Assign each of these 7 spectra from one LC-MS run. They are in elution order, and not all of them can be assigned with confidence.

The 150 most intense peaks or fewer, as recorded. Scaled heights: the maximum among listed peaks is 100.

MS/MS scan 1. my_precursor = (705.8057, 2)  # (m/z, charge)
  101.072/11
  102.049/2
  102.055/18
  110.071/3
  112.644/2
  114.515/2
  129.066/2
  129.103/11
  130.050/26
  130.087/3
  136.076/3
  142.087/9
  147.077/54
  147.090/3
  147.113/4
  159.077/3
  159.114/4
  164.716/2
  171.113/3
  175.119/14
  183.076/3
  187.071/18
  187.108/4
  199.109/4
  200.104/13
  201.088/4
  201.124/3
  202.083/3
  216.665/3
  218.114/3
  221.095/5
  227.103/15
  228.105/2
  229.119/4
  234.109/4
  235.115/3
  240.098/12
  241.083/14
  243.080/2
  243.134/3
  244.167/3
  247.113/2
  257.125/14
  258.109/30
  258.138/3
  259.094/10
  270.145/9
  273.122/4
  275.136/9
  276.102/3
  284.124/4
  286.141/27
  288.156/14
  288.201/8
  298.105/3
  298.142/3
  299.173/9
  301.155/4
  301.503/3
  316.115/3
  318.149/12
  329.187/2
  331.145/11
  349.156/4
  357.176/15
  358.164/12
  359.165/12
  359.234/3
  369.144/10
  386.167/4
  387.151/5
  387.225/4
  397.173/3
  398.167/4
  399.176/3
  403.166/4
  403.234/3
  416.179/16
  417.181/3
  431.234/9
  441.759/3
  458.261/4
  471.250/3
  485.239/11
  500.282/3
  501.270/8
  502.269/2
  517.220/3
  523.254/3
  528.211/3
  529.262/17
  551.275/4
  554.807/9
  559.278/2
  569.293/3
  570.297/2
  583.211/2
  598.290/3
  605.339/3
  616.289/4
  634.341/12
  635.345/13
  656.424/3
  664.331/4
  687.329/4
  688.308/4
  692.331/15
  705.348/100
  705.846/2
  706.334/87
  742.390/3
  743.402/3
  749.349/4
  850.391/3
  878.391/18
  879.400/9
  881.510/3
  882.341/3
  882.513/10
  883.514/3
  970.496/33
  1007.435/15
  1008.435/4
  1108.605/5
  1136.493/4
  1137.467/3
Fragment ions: 147.077: y1 | 258.109: y2-NH3 | 130.050: y1-NH3 | 878.391: b7 | 102.055: Imm-E | 529.262: b4 | 416.179: b3 | 692.331: b5 | 1007.435: b8 | 257.125: y2-H2O | 101.072: Imm-Q | 275.136: y2 | 879.400: b7 13C | 501.270: a4 | 387.151: y3-NH3 | 749.349: b6 | 1008.435: b8 13C | 159.114: a1 | 664.331: a5 | 398.167: b3-H2O | 301.155: b2 | 284.124: b2-NH3 | 386.167: y3-H2O | 316.115: internal GEE | 136.076: Imm-Y | 417.181: b3 13C | 298.105: internal GEE-H2O | 502.269: a4 13C | 129.066: y1-H2O
Ranked matches:
1. K(cm)NDIYGEEEQQ (likely, 70%)
2. another sequence or form (unlikely, 30%)
Measured neutral mass: 1409.597 Da

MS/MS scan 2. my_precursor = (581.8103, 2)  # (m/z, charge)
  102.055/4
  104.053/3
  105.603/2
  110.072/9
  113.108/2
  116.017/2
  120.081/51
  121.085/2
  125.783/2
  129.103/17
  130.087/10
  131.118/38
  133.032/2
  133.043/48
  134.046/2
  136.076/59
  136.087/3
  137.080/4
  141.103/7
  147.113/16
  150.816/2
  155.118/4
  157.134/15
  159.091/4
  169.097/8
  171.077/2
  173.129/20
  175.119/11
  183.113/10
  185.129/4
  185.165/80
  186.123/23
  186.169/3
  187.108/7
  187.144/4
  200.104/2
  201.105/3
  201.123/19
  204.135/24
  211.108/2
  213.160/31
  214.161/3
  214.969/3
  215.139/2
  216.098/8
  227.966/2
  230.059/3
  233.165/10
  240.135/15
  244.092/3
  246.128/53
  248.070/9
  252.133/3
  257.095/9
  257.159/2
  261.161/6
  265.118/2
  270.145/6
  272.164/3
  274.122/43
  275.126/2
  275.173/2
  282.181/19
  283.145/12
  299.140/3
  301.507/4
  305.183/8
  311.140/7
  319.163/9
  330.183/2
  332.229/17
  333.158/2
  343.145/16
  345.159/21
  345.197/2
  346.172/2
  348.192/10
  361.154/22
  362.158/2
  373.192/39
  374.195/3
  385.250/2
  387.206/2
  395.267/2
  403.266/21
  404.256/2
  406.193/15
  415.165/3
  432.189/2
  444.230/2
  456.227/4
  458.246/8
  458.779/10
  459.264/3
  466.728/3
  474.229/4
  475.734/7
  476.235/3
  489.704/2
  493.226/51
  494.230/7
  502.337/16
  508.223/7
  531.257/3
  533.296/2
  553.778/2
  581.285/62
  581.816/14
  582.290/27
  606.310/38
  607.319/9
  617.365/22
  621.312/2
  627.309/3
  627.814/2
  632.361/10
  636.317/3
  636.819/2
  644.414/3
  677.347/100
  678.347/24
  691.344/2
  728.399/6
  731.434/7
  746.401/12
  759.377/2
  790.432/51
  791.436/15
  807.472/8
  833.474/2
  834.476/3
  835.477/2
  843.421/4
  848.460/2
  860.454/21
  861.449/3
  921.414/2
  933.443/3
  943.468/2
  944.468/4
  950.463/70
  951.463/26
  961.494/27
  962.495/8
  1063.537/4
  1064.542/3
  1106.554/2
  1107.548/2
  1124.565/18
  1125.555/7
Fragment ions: 677.347: y7 | 185.165: a2 | 950.463: y9 | 790.432: y8 | 493.226: y5 | 133.043: Imm-C(cam) | 373.192: b3 | 606.310: y6 | 213.160: b2 | 951.463: y9 13C | 204.135: y2 | 678.347: y7 13C | 186.123: y2-H2O | 345.159: internal C(cam)IA | 129.103: y1-H2O | 147.113: y1 | 791.436: y8 13C | 406.193: y4 | 130.087: y1-NH3 | 607.319: y6 13C | 319.163: y3 | 458.246: internal LC(cam)IA | 475.734: y9(2+) | 494.230: y5 13C | 187.108: y2-NH3 | 1063.537: y10 | 374.195: b3 13C | 933.443: y9-NH3 | 1064.542: y10 13C | 186.169: a2 13C | 476.235: y9(2+) 13C | 466.728: y9-H2O(2+) | 214.161: b2 13C | 387.206: y8-NH3(2+) | 134.046: Imm-C(cam) 13C | 345.197: a3
Ranked matches:
1. VLC(cam)IAISSDGK (confident, 99%)
Calculated mass: 1161.6064 Da; Protein's organism: Gallus gallus; Measured neutral mass: 1161.606 Da; Termini: one end was not made by the enzyme; Stretches of unproven order: none

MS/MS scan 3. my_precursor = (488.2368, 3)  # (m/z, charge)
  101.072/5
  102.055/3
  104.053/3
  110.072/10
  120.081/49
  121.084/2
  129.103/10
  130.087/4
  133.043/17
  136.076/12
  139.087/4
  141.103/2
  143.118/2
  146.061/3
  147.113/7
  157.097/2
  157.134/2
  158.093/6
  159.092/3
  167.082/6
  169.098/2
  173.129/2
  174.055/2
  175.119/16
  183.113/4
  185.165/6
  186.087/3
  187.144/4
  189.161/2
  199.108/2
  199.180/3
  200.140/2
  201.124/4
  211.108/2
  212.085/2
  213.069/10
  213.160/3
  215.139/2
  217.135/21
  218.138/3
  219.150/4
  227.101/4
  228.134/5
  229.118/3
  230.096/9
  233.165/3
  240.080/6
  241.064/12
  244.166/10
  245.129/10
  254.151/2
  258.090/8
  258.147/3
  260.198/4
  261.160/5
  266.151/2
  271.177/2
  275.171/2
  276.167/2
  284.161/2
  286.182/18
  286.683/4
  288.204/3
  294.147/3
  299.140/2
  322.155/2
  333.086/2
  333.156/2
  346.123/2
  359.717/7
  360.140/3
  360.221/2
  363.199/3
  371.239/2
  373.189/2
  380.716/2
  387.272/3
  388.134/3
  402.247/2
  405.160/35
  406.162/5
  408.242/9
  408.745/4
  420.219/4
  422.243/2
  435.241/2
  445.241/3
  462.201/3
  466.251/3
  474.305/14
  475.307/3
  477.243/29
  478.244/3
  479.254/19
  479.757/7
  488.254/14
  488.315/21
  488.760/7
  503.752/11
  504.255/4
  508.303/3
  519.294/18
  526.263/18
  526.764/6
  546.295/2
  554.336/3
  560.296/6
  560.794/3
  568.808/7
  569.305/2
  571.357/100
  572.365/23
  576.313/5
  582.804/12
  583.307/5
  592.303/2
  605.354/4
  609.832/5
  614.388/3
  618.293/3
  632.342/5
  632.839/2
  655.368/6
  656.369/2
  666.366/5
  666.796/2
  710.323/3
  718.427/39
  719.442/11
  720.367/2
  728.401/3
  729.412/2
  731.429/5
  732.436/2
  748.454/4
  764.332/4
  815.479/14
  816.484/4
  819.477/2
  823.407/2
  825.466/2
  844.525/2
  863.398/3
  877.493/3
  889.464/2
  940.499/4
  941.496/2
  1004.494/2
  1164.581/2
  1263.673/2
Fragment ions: no ion series assigned
Ranked matches: unassigned
Measured neutral mass: 1461.689 Da

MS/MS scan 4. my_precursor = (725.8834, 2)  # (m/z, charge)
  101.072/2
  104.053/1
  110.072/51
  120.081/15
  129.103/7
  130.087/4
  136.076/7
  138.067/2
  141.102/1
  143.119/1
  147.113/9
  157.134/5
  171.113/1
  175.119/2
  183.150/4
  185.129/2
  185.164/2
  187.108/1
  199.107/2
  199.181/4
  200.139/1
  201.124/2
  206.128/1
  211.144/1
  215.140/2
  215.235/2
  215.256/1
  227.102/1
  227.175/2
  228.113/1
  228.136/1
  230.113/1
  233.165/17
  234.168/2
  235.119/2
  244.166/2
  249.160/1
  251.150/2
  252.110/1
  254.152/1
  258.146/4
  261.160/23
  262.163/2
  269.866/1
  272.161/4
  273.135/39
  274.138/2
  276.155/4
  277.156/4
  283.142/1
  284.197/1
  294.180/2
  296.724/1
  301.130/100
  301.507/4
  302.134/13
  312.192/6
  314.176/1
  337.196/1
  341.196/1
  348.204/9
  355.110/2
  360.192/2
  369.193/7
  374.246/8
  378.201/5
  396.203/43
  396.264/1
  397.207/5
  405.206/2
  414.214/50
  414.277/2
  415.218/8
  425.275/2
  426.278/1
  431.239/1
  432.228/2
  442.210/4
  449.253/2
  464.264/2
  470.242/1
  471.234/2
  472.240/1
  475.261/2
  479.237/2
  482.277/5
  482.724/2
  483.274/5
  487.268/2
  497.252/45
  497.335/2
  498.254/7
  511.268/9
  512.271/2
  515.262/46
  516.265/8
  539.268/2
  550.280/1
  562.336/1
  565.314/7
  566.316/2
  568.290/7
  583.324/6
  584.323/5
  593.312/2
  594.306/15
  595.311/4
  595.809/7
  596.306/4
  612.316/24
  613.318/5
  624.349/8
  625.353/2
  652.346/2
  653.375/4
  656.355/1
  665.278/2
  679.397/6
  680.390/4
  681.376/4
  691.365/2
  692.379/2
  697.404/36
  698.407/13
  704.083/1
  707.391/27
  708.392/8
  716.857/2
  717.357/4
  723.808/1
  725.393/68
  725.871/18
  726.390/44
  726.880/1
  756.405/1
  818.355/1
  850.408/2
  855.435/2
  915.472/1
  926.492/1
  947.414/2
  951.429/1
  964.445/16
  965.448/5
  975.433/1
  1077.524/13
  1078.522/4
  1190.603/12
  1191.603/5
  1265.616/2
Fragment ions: 261.160: b2 | 233.165: a2 | 964.445: y7 | 120.081: Imm-F | 1077.524: y8 | 1190.603: y9 | 147.113: y1 | 374.246: b3 | 129.103: y1-H2O | 595.809: y9(2+) | 1191.603: y9 13C | 965.448: y7 13C | 1078.522: y8 13C | 130.087: y1-NH3 | 596.306: y9(2+) 13C | 258.146: y2-H2O | 276.155: y2 | 947.414: y7-NH3 | 665.278: y5 | 652.346: y10(2+) | 539.268: y8(2+) | 850.408: y6 | 234.168: a2 13C | 482.724: y7(2+) | 405.206: y3 | 262.163: b2 13C | 104.053: Imm-M
Ranked matches:
1. FLLINK(cam)MEEEK (likely, 70%)
2. another sequence or form (unlikely, 30%)
Measured neutral mass: 1449.752 Da

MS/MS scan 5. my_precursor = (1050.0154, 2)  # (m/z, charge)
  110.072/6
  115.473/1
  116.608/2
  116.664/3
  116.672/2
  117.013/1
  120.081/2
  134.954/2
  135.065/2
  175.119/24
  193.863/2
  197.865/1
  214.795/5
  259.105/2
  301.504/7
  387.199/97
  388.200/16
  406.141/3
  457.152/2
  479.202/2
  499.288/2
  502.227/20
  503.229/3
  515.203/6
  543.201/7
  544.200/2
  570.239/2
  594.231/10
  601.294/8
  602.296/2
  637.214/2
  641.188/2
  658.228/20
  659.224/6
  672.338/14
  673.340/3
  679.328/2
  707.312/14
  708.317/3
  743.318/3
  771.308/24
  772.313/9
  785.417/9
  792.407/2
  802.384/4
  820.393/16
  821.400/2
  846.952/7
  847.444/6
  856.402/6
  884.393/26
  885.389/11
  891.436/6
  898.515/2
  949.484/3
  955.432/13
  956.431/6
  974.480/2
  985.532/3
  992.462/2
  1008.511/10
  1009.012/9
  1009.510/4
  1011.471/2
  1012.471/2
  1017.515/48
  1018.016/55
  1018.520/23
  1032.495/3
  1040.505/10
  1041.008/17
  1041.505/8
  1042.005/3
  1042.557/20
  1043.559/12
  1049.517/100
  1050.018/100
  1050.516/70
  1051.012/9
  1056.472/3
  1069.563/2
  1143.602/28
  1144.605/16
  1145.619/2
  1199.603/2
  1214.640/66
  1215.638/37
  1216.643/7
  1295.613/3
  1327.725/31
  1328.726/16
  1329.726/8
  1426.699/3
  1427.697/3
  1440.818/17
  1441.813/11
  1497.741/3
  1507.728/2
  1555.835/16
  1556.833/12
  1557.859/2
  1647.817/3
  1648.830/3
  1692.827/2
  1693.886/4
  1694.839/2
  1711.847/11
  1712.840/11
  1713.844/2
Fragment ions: 1049.517: parent(2+) | 1050.018: parent(2+) 13C | 387.199: y3 | 1050.516: parent(2+) 13C2 | 1214.640: y12 | 1018.016: parent-CH4SO(2+) 13C | 1017.515: parent-CH4SO(2+) | 1215.638: y12 13C | 1327.725: y13 | 1143.602: y11 | 884.393: b8 | 771.308: b7 | 175.119: y1 | 1018.520: parent-CH4SO(2+) 13C2 | 658.228: b6 | 1042.557: y10 | 502.227: y4 | 1041.008: parent-NH3(2+) | 1440.818: y14 | 1555.835: y15 | 1328.726: y13 13C | 388.200: y3 13C | 820.393: b8-CH4SO | 1144.605: y11 13C | 672.338: y6 | 707.312: b7-CH4SO | 955.432: b9 | 1556.833: y15 13C | 1043.559: y10 13C | 1441.813: y14 13C | 1711.847: b17 | 1712.840: b17 13C | 1040.505: parent-H2O(2+) | 594.231: b6-CH4SO | 785.417: y7 | 1051.012: parent(2+) 13C3 | 772.313: b7 13C | 1041.505: parent-NH3(2+) 13C | 1329.726: y13 13C2 | 601.294: y5 | 846.952: y16(2+) | 1216.643: y12 13C2 | 543.201: b5 | 856.402: a8 | 956.431: b9 13C | 891.436: b9-CH4SO | 110.072: Imm-H | 515.203: a5 | 743.318: a7 | 1426.699: b14 | 406.141: b4 | 1427.697: b14 13C | 985.532: y9 | 1497.741: b15 | 1056.472: b10 | 1295.613: b13-H2O | 1042.005: parent-NH3(2+) 13C2 | 673.340: y6 13C | 708.317: b7-CH4SO 13C | 503.229: y4 13C | 259.105: b3 | 479.202: b5-CH4SO | 1713.844: b17 13C2 | 821.400: b8-CH4SO 13C | 544.200: b5 13C | 457.152: internal GM(ox)HD | 602.296: y5 13C
Ranked matches:
1. SNGM(ox)HDLIATGSLLAVDPDR at M+1 (confident, 99%)
Calculated mass: 2097.0161 Da; Protein's organism: Gallus gallus; Measured neutral mass: 2098.016 Da (M+1 peak); Stretches of unproven order: S1-G3, S12-L13, P18-D19

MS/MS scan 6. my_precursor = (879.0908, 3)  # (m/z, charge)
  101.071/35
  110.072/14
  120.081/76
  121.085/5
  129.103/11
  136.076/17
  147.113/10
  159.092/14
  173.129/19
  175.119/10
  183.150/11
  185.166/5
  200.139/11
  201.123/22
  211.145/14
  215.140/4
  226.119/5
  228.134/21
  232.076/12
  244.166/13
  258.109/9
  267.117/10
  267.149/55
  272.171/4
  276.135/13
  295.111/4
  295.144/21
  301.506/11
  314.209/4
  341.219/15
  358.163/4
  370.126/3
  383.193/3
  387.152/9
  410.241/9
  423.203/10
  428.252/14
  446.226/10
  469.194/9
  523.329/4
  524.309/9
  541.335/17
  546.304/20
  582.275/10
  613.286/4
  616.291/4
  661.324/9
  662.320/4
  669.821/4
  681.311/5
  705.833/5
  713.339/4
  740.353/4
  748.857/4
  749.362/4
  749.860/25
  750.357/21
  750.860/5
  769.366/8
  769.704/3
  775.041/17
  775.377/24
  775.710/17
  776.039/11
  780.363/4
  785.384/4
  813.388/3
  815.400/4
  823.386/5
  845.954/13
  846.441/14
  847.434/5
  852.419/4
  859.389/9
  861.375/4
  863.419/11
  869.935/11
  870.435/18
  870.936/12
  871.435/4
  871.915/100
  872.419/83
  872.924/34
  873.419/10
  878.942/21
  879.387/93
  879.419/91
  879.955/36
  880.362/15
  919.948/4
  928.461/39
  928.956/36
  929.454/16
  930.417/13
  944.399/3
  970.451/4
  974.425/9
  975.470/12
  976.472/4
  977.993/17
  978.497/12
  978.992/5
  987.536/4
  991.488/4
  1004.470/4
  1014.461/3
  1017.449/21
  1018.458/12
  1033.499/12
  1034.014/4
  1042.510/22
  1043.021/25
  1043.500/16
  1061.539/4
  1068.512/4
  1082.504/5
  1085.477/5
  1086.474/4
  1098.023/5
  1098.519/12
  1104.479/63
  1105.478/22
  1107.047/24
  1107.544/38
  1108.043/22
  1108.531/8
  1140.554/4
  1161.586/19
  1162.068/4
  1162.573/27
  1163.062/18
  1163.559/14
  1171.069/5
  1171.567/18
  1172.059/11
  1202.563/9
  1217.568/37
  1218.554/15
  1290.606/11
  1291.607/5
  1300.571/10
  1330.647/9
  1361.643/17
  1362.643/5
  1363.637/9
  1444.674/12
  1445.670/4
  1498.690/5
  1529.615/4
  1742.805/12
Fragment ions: 871.915: y14(2+) | 872.419: y14(2+) 13C | 120.081: Imm-F | 267.149: a2 | 928.461: y15(2+) | 1107.544: y18(2+) 13C | 928.956: y15(2+) 13C | 101.071: Imm-Q | 872.924: y14(2+) 13C2 | 1043.021: y17(2+) 13C | 749.860: y12(2+) | 1107.047: y18(2+) | 1108.043: y18(2+) 13C2 | 1042.510: y17(2+) | 228.134: internal QV | 750.357: y12(2+) 13C | 295.144: b2 | 546.304: y5 | 977.993: y16(2+) | 1361.643: y11 | 929.454: y15(2+) 13C2 | 110.072: Imm-H | 159.092: Imm-W | 211.145: internal LP | 846.441: y7 | 276.135: internal FQ | 975.470: y8 | 1098.519: y18-NH3(2+) | 1742.805: y14 | 978.497: y16(2+) 13C | 1033.499: y17-H2O(2+) | 200.139: internal QV-CO | 1290.606: y10 | 183.150: internal LP-CO | 863.419: y14-NH3(2+) | 873.419: y14(2+) 13C3 | 175.119: y1 | 423.203: b3 | 661.324: y6 | 258.109: internal QE | 387.152: internal QEE | 1171.069: y19(2+) | 978.992: y16(2+) 13C2 | 750.860: y12(2+) 13C2 | 1498.690: y12 | 121.085: Imm-F 13C | 1098.023: y18-H2O(2+) | 1362.643: y11 13C | 823.386: y13(2+) | 1291.607: y10 13C | 976.472: y8 13C | 1034.014: y17-NH3(2+) | 919.948: y15-NH3(2+) | 1162.068: y19-H2O(2+) | 358.163: internal EEV | 780.363: b6
Ranked matches:
1. FFQEEVLPFHAEWEK(cam)DGQVSR (likely, 75%)
2. another sequence or form (unlikely, 25%)
Measured neutral mass: 2634.251 Da

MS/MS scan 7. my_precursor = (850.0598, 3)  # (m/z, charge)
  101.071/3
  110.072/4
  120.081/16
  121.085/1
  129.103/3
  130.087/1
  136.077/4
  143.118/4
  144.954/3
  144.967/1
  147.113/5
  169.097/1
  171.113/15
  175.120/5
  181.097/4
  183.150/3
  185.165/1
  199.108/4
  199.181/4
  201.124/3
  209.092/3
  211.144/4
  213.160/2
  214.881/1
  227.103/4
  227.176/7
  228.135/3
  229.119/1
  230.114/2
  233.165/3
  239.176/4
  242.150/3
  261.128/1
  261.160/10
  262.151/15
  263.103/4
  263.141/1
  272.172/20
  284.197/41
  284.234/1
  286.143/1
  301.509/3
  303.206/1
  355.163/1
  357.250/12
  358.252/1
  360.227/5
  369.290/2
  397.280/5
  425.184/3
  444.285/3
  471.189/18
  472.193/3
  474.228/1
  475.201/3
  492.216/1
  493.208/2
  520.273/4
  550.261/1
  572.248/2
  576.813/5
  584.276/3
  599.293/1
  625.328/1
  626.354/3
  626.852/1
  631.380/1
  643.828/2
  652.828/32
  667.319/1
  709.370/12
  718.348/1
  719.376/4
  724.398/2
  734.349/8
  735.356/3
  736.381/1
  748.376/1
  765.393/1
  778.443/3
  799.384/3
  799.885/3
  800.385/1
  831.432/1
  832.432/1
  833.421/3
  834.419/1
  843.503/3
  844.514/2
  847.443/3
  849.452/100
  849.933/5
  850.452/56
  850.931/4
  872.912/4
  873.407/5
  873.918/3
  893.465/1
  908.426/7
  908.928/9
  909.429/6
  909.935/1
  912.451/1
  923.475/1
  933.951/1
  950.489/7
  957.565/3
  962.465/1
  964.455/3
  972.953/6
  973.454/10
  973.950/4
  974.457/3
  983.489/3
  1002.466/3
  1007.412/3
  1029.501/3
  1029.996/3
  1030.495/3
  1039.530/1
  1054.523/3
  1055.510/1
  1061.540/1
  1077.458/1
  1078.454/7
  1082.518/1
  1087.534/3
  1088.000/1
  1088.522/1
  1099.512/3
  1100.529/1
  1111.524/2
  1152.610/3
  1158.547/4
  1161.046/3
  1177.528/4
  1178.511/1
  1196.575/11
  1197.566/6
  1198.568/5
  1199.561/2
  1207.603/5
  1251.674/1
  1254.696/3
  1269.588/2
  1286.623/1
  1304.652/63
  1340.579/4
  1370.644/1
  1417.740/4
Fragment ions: 471.189: b4-H2O | 120.081: Imm-F | 262.151: y2 | 1196.575: y10 | 973.454: y16(2+) 13C | 908.928: y15(2+) 13C | 734.349: y6 | 908.426: y15(2+) | 909.429: y15(2+) 13C2 | 972.953: y16(2+) | 873.407: y14(2+) 13C | 175.120: y1 | 227.103: b2 | 136.077: Imm-Y | 110.072: Imm-H | 872.912: y14(2+) | 973.950: y16(2+) 13C2 | 199.108: a2 | 1177.528: b20-H2O(2+) | 472.193: b4-H2O 13C | 799.885: y13(2+) 13C | 209.092: b2-H2O | 735.356: y6 13C | 1029.996: y17(2+) 13C | 1029.501: y17(2+) | 584.276: b5-H2O | 799.384: y13(2+) | 964.455: y16-NH3(2+) | 974.457: y16(2+) 13C3 | 833.421: y7 | 1030.495: y17(2+) 13C2 | 1099.512: y9 | 834.419: y7 13C | 667.319: y11(2+) | 962.465: y8 | 550.261: y9(2+) | 800.385: y13(2+) 13C2 | 121.085: Imm-F 13C | 909.935: y15(2+) 13C3 | 474.228: y4
Ranked matches:
1. EPFDLEAFYTHPHEVPYPDSR at M+2 (confident, 99%)
Calculated mass: 2545.1550 Da; Measured neutral mass: 2547.158 Da (M+2 peak); Stretches of unproven order: E1-P2, F3-D4, Y9-T10, P16-Y17, P18-D19

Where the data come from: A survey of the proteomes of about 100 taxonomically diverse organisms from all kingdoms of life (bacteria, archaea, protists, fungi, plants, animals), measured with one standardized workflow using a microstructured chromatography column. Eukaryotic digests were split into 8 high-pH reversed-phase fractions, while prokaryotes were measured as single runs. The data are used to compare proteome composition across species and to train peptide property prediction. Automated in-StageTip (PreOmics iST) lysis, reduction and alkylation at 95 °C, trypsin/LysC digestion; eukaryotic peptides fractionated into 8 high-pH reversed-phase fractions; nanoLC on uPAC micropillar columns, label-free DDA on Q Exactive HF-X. Experimental condition: organism: Gallus gallus; fraction: high-pH fraction 7. Proteolysis: trypsin. Fragmentation was carried out by HCD.